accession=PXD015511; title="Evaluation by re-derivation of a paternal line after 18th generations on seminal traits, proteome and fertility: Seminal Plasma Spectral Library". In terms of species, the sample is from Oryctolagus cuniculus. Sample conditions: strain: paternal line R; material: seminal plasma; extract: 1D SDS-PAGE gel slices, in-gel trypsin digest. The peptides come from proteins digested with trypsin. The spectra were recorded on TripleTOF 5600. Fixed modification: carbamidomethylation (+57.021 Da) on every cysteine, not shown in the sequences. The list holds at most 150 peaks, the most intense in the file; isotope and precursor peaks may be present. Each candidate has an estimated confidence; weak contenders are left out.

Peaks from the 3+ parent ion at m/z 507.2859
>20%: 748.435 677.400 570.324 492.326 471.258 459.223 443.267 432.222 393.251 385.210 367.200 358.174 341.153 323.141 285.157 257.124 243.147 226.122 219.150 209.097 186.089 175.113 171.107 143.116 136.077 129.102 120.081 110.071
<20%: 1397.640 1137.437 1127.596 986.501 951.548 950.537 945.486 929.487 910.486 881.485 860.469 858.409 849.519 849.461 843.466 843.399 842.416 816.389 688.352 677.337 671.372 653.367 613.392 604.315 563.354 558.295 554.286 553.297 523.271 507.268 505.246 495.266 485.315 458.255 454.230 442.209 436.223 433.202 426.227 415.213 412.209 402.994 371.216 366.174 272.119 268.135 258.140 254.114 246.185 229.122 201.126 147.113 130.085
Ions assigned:
147.11 y1 +K
246.19 y2 +V
393.25 y3 +F
492.33 y4 +V
563.35 y5 +A
677.40 y6 +N
748.44 y7 +A
950.54 y9 +TT
243.15 b2 +NK
358.17 b3 +D
471.26 b4 +I
570.32 b5 +V
671.37 b6 +T
843.47 b8 +TA
1127.60 b11 +NAV
129.10 y1-H2O
130.09 y1-NH3
226.12 b2-NH3
341.15 b3-NH3
454.23 b4-NH3
553.30 b5-NH3
653.37 b6-H2O
186.09 internal AN
201.13 internal VT
257.12 internal ANA
285.16 internal NAV
120.08 Imm-F
951.55 y9 iso1
Call: NKDIVTTANAVFVK (99%)
Formula: C68H114N18O21
Explained intensity: 51%
From protein: Glia-derived nexin (SERPINE2, G1SLM4)
Location: 116-129
Organism: Oryctolagus cuniculus